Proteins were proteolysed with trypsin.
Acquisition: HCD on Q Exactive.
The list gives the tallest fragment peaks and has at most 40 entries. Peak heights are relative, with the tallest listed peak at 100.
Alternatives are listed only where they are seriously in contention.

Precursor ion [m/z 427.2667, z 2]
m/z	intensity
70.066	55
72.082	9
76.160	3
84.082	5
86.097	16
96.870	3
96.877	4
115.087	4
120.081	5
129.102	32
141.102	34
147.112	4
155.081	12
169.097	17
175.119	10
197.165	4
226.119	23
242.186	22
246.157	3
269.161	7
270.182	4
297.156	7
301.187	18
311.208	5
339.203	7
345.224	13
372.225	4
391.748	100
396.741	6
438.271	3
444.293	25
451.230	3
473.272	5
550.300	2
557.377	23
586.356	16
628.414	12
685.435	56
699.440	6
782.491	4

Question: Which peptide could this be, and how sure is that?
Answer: APGALVVAR (confidence 99%)

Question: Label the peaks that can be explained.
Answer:
ion	m/z
P immonium	70.066
V immonium	72.082
L/I immonium	86.097
a2+	141.102
internal PG	155.081
b2+	169.097
y1+	175.119
b3+	226.119
y2+	246.157
a4+	269.161
internal VVA	270.182
b4+	297.156
internal PGAL	339.203
y3+	345.224
y8++	391.748
internal PGALV	438.271
y4+	444.293
y5+	557.377
y6+	628.414
y7+	685.435
y8+	782.491